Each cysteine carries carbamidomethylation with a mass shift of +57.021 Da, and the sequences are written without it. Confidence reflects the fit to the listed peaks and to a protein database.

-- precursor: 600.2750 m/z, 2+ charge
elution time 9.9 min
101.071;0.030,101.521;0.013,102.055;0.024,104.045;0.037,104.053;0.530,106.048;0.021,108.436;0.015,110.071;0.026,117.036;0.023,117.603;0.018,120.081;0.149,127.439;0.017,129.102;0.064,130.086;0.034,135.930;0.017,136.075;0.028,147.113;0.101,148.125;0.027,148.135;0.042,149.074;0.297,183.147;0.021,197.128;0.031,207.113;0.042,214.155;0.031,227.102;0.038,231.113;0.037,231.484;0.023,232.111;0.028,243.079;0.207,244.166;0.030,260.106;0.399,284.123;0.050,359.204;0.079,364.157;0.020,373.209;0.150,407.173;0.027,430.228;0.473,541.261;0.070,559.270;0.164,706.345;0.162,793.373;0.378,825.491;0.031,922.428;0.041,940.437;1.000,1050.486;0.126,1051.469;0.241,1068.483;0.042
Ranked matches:
1. MQFSFEGPEK: 99%
PTMs: none; Precursor error: +2.2 ppm; Matched intensity: 83%; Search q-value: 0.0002; Neutral mass: 1198.535 Da; Order not shown by the fragments: P8-E9
Annotated peaks:
101.071 immonium Q
102.055 immonium E
104.053 immonium M
120.081 immonium F
129.102 y1-H2O
130.086 y1-NH3
147.113 y1
227.102 internal PE
232.111 a2
243.079 b2-NH3
260.106 b2
284.123 internal EGP
373.209 y3
407.173 b3
430.228 y4
541.261 y5-H2O
559.270 y5
706.345 y6
793.373 y7
922.428 y8-H2O
940.437 y8
1050.486 y9-H2O
1051.469 y9-NH3
1068.483 y9

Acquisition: Protease used: trypsin. Data were collected on Orbitrap Fusion Lumos.